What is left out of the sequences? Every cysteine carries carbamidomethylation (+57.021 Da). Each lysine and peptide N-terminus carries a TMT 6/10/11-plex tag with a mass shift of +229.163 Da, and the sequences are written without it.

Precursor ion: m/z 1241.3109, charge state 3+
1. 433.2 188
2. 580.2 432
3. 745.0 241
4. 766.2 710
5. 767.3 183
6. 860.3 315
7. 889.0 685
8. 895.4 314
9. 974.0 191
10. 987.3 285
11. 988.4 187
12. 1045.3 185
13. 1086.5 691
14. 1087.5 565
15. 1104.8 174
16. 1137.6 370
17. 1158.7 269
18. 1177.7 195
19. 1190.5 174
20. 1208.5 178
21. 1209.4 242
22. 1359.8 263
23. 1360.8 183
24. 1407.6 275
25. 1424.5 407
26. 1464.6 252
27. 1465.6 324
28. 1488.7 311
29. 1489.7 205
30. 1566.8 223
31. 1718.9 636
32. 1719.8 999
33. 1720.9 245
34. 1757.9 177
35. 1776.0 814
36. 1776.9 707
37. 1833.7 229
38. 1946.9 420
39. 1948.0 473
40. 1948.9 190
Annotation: y2 +GK at 433.2; y3 +F at 580.2; y5 +GE at 766.2; y6 +E at 895.4; y8 +EL at 1137.6; y9 +A at 1208.5; y11 +AQ at 1407.6; y12 +G at 1464.6; y15 +PLT at 1776.0; b7 at 987.3; b8 +V at 1086.5; b11 +CLE at 1488.7; b11^2 at 745.0; b13 +MV at 1718.9; b14 +D at 1833.7; b15 +L at 1946.9; b15^2 at 974.0; y9-18 at 1190.5; y15-18 at 1757.9; y5 isotope at 767.3; b7 isotope at 988.4; b8 isotope at 1087.5; b11 isotope at 1489.7; y15 isotope at 1776.9; b15 isotope at 1948.0
Suggested sequence: EESLAEVVCLEMVDLPLTGAQAELEGEFGK
Probability correct: 0.90
Formula: C157[13C]8H267N35[15N]2O55S2 | Mass error: +6.0 ppm | Matched intensity: 65% | From protein: ER membrane protein complex subunit 1 (EMC1, Q8N766) | Protein's organism: Homo sapiens | Neutral mass: 3720.911 Da | Residues whose order the peaks leave open: E1-V7, C9-E11, M12-V13, P16-T18, A20-Q21, E23-L24, G26-E27, G29-K30

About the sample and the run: The specimen is from Homo sapiens. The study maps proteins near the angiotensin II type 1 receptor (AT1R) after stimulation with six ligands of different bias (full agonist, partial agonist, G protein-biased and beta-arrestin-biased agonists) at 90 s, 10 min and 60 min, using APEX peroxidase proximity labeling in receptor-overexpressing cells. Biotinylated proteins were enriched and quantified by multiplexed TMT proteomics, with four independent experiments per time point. The sample: material: cells (streptavidin-enriched proximity-labeled proteins); genotype: doxycycline-inducible AT1R-APEX overexpression; extract: biotin-streptavidin enrichment; method: TMT multiplexed labeling, Orbitrap. Digest: trypsin. MS2 fragmentation method: CID. Fragment masses are of low resolution, good to about 0.5 m/z.